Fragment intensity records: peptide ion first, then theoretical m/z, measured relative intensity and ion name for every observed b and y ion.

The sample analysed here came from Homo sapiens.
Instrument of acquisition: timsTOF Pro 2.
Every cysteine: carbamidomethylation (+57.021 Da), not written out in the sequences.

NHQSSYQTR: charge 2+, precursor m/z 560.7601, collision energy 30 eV
• (869.411 : 31) [y7]
• (741.353 : 92) [y6]
• (654.321 : 41) [y5]
• (567.289 : 79) [y4]
• (467.200 : 69) [b4]
• (252.109 : 100) [b2]

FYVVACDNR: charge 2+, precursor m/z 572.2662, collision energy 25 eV
• (996.457 : 20) [y8]
• (833.393 : 40) [y7]
• (734.325 : 62) [y6]
• (635.257 : 50) [y5]
• (580.313 : 33) [b5]
• (564.219 : 49) [y4]
• (410.207 : 100) [b3]

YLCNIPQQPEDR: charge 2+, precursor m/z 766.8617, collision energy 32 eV
• (1256.569 : 24) [y10]
• (1096.538 : 69) [y9]
• (1017.482 : 29) [b8]
• (982.495 : 84) [y8]
• (869.411 : 100) [y7]
• (664.312 : 97) [b5]
• (551.228 : 60) [b4]
• (516.241 : 36) [y4]
• (437.185 : 56) [b3]

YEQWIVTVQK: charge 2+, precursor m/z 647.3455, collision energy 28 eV
• (1147.578 : 70) [b9]
• (1001.578 : 69) [y8]
• (920.451 : 100) [b7]
• (873.519 : 64) [y7]
• (819.404 : 60) [b6]
• (687.440 : 47) [y6]
• (607.251 : 69) [b4]
• (574.356 : 90) [y5]
• (475.287 : 62) [y4]
• (421.172 : 69) [b3]

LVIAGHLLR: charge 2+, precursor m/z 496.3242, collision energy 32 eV
• (878.557 : 62) [y8]
• (779.489 : 100) [y7]
• (704.445 : 58) [b7]
• (666.405 : 94) [y6]
• (595.367 : 49) [y5]
• (538.346 : 38) [y4]
• (401.287 : 70) [y3]

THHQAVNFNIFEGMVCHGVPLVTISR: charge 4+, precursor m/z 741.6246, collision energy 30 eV
• (1049.491 : 58) [b9]
• (1015.022 : 59) [y18++]
• (901.458 : 59) [y16++]
• (884.556 : 40) [y8]
• (788.380 : 22) [b7]
• (785.488 : 47) [y7]
• (763.403 : 97) [y14++]
• (734.892 : 65) [y13++]
• (688.435 : 63) [y6]
• (581.791 : 100) [b10++]
• (525.249 : 90) [b9++]
• (393.248 : 83) [y7++]
• (375.235 : 21) [y3]

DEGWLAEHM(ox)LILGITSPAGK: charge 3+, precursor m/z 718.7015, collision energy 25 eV
• (1311.604 : 31) [b11]
• (1198.520 : 20) [b10]
• (956.578 : 31) [y10]
• (955.514 : 26) [y18++]
• (927.003 : 14) [y17++]
• (848.424 : 25) [b15++]
• (843.493 : 42) [y9]
• (833.963 : 40) [y16++]
• (801.341 : 10) [b7]
• (797.900 : 52) [b14++]
• (741.903 : 32) [y14++]
• (741.358 : 76) [b13++]
• (730.409 : 100) [y8]
• (712.848 : 70) [b12++]
• (673.388 : 29) [y7]
• (656.306 : 42) [b11++]
• (601.262 : 28) [b5]
• (599.763 : 58) [b10++]
• (560.304 : 32) [y6]
• (543.221 : 53) [b9++]
• (488.178 : 25) [b4]
• (459.256 : 20) [y5]
• (422.250 : 25) [y9++]
• (365.708 : 46) [y8++]

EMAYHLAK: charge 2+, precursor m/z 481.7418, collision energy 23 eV
• (833.434 : 100) [y7]
• (745.334 : 39) [b6]
• (702.393 : 71) [y6]
• (632.250 : 85) [b5]
• (631.356 : 61) [y5]
• (468.293 : 78) [y4]

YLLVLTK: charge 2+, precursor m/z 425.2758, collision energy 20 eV
• (686.481 : 28) [y6]
• (602.391 : 15) [b5]
• (573.397 : 100) [y5]
• (489.307 : 19) [b4]
• (460.313 : 19) [y4]
• (361.245 : 19) [y3]
• (277.155 : 24) [b2]